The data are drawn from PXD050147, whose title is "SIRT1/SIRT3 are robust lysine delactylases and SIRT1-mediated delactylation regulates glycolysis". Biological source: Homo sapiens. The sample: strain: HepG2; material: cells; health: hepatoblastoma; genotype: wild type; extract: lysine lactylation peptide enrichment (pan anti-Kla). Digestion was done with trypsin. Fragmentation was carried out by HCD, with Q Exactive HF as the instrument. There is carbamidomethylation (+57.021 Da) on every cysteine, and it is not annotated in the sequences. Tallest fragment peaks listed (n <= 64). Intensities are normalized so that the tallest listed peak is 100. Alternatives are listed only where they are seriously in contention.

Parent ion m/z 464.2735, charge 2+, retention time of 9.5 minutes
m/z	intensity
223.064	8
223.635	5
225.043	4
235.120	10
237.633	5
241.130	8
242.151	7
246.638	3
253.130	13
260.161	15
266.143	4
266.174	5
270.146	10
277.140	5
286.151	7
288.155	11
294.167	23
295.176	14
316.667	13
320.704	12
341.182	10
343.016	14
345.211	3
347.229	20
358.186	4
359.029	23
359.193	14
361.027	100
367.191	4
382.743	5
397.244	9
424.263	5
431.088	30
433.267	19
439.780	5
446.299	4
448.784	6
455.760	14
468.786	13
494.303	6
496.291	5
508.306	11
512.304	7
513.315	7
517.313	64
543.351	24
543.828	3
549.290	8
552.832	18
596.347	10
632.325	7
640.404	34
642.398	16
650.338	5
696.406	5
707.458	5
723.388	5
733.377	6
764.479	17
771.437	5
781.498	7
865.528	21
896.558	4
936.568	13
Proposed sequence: REPLK[Lactyl]GR, probability 0.40; else something unlisted, probability 0.60
Neutral mass: 926.532 Da
What each peak is: y5+ 642.398; y6+ 771.437; b2+ 286.151; b4+ 496.291; b5+ 696.406; precursor-NH3++ 455.760